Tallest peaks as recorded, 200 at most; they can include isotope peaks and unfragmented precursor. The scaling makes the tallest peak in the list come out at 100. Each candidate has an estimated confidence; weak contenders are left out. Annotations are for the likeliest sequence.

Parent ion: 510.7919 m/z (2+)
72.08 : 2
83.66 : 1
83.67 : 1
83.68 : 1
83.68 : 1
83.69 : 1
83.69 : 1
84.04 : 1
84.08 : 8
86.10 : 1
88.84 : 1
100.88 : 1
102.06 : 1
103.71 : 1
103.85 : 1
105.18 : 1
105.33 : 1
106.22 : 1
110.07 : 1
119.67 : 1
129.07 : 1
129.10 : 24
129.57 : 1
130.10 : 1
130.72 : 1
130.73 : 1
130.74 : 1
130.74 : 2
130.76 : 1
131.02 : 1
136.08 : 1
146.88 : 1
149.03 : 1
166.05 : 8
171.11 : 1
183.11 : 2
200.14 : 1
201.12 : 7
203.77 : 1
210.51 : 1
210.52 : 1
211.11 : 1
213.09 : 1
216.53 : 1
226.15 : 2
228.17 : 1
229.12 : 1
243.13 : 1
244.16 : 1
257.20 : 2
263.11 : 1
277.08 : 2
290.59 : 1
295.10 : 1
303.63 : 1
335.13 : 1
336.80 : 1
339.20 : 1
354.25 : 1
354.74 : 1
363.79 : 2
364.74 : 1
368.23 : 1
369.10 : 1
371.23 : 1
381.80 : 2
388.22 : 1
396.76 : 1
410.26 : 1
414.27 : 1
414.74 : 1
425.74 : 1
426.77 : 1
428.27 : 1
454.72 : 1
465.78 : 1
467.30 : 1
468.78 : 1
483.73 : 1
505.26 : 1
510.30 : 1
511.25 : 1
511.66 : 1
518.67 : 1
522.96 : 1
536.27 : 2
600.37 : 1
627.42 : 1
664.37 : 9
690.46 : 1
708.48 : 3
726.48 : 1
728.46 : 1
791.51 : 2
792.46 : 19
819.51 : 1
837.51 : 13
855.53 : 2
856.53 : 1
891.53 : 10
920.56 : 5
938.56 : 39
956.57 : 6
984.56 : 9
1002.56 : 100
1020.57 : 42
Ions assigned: y_1 +M[+15.9949] = 166.05, y_2 +E = 295.10, y_4 +KL = 536.27, y_5 +K = 664.37, y_6 +K = 792.46, y_7 +V = 891.53, b_2 +EV = 229.12, b_6 = 726.48, b_7 +E = 855.53, b_7 2+ = 428.27, y_2-H2O = 277.08, y_5-CH4SO = 600.37, y_6-CH4SO = 728.46, y_6-NH3 2+ = 388.22, b_2-H2O = 211.11, b_3-H2O = 339.20, b_4-H2O = 467.30, b_6-H2O = 708.48, b_6-H2O 2+ = 354.74, b_7-H2O = 837.51, a_1 = 102.06, a_2 = 201.12, parent = 1020.57, int KLE = 371.23, Imm-V = 72.08, Imm-E-H2O = 84.04, Imm-K-NH3 = 84.08, Imm-L/I = 86.10, b_7 M+1 = 856.53
Ranking:
1. EVKKKLEM[+15.9949], probability 0.99
Modifications: oxidation on M8; Molecular formula: C44H81N11O14S; Theoretical neutral mass: 1019.5685 Da; Bonds covered: 6 of 7; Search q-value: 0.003; Order taken from the database: K5-L6

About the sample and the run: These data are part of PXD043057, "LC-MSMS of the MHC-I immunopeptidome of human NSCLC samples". The sample was sourced from Homo sapiens. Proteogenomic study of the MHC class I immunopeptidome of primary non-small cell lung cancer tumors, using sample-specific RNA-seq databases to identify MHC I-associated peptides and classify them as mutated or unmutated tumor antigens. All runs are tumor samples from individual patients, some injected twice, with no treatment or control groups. Conditions of this sample: material: lung tumor tissue; clinical group: non-small cell lung carcinoma; extract: MHC class I immunoprecipitation (W6/32), eluted peptides. Protease: none. Which instrument? orbitrap.